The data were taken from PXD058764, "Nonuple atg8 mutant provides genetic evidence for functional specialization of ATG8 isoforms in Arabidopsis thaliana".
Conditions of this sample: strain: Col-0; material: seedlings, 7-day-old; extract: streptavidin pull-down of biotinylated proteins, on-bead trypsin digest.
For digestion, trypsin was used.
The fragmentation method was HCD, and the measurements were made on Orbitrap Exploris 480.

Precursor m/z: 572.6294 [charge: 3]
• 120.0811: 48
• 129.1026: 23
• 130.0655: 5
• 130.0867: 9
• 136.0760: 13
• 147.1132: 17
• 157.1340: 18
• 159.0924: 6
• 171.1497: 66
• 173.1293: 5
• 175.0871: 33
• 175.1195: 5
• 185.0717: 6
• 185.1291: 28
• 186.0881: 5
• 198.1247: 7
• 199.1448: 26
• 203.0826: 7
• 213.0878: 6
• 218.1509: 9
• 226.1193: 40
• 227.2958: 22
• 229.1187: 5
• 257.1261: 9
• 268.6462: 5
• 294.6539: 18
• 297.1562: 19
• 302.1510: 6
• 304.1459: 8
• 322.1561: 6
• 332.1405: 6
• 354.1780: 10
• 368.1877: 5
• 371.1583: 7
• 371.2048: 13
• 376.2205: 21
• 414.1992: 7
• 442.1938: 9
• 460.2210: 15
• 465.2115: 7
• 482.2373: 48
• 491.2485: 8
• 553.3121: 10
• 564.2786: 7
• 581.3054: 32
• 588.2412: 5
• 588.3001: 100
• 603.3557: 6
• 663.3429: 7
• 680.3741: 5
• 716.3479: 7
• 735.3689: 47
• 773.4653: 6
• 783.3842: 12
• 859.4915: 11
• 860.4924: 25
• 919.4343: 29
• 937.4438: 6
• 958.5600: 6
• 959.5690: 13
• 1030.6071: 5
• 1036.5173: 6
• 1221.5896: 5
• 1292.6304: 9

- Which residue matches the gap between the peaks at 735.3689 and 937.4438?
  The two peaks differ by 202.0749; this matches tryptophan (W) with oxidation, residue mass 202.0742.

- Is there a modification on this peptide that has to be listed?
  Yes. What should be reported: oxidation on W9.

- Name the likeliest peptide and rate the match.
  VVPQAGQVW[Oxidation]FPDSAAK [90%]

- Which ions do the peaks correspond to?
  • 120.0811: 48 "imm(F)"
• 129.1026: 23 "y1-H2O"
• 130.0655: 5 "?"
• 130.0867: 9 "y1-NH3"
• 136.0760: 13 "?"
• 147.1132: 17 "y1"
• 157.1340: 18 "?"
• 159.0924: 6 "imm(W)"
• 171.1497: 66 "a2"
• 173.1293: 5 "?"
• 175.0871: 33 "?"
• 175.1195: 5 "?"
• 185.0717: 6 "?"
• 185.1291: 28 "?"
• 186.0881: 5 "GQ internal"
• 198.1247: 7 "PQ-CO internal"
• 199.1448: 26 "b2"
• 203.0826: 7 "?"
• 213.0878: 6 "PD internal"
• 218.1509: 9 "y2"
• 226.1193: 40 "PQ internal"
• 227.2958: 22 "?"
• 229.1187: 5 "?"
• 257.1261: 9 "QAG internal"
• 268.6462: 5 "?"
• 294.6539: 18 "y6²⁺"
• 297.1562: 19 "PQA internal"
• 302.1510: 6 "VW[Oxidation] internal"
• 304.1459: 8 "?"
• 322.1561: 6 "?"
• 332.1405: 6 "?"
• 354.1780: 10 "PQAG internal"
• 368.1877: 5 "y7²⁺"
• 371.1583: 7 "PDSA internal"
• 371.2048: 13 "?"
• 376.2205: 21 "y4"
• 414.1992: 7 "?"
• 442.1938: 9 "PDSAA internal"
• 460.2210: 15 "y8-H2O²⁺"
• 465.2115: 7 "?"
• 482.2373: 48 "PQAGQ internal"
• 491.2485: 8 "y5"
• 553.3121: 10 "?"
• 564.2786: 7 "?"
• 581.3054: 32 "PQAGQV internal"
• 588.2412: 5 "?"
• 588.3001: 100 "y6"
• 603.3557: 6 "?"
• 663.3429: 7 "b7-NH3"
• 680.3741: 5 "b7"
• 716.3479: 7 "?"
• 735.3689: 47 "y7"
• 773.4653: 6 "?"
• 783.3842: 12 "?"
• 859.4915: 11 "?"
• 860.4924: 25 "?"
• 919.4343: 29 "y8-H2O"
• 937.4438: 6 "y8"
• 958.5600: 6 "?"
• 959.5690: 13 "?"
• 1030.6071: 5 "?"
• 1036.5173: 6 "y9"
• 1221.5896: 5 "y11"
• 1292.6304: 9 "y12"

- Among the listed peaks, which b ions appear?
  b2 and b7.